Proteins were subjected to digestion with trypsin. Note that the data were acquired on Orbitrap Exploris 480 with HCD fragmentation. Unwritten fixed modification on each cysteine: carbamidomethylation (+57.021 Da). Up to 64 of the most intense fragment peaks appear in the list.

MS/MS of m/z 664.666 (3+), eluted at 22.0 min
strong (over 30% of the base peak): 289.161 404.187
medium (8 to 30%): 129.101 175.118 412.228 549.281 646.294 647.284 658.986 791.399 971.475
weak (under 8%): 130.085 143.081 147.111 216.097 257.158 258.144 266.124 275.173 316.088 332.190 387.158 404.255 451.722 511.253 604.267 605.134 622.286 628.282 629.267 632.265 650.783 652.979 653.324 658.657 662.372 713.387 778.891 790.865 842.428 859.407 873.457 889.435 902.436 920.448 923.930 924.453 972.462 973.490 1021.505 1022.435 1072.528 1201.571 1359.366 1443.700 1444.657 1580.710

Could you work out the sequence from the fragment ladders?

The precursor at m/z 664.666, charge 3+, has a neutral mass of 1990.976 Da.

For the y series, read from the C-terminus and start from water plus a proton (19.018):
y1 147.111: +128.093 = K
y2 275.173: +128.062 = Q
y3 412.228: +137.055 = H
y4 549.281: +137.053 = H
y5 662.372: +113.091 = L/I
y7 920.448: +258.076 = a gap consistent with E + E
y8 1021.505: +101.057 = T
MH+ minus the last y ion: 970.48 = an unread stretch

b-ion series, N-terminus onward, starting at 1.007 (a proton):
b2 216.097: +215.090 = possibly N + T, or Q + S (order not shown)
b 713.387: +497.290 = an unread stretch
b 842.428: +129.041 = E
b 971.475: +129.047 = E
b 1072.528: +101.053 = T
b 1201.571: +129.043 = E
b 1443.700: +242.129 = possibly E + L/I, or K + N (order not shown)

Between the cleavages of b 1201.571 and y 662.372, by the precursor mass: 129.05 = E

What the steps support is <gap 215.090><gap 497.290>EETEELHHQK; they leave the rest open. L is written for L/I.

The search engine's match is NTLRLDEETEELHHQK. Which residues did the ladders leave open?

Gap 215.090 -> NT (215.091)
Gap 497.290 -> LRLD (497.296)
The whole peptide comes to 1990.971 Da, against 1990.976 measured.

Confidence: 99%
Peak assignments: 129.10 is y1-H2O | 130.09 is y1-NH3 | 147.11 is y1 | 216.10 is b2 | 257.16 is y2-H2O | 258.14 is y2-NH3 | 275.17 is y2 | 412.23 is y3 | 451.72 is y7-H2O²⁺ | 511.25 is y8²⁺ | 549.28 is y4 | 658.66 is p-H2O³⁺ | 658.99 is p-NH3³⁺ | 662.37 is y5 | 713.39 is b6 | 842.43 is b7 | 859.41 is b14²⁺ | 902.44 is y7-H2O | 920.45 is y7 | 971.48 is b8 | 1021.51 is y8 | 1072.53 is b9 | 1201.57 is b10 | 1443.70 is b12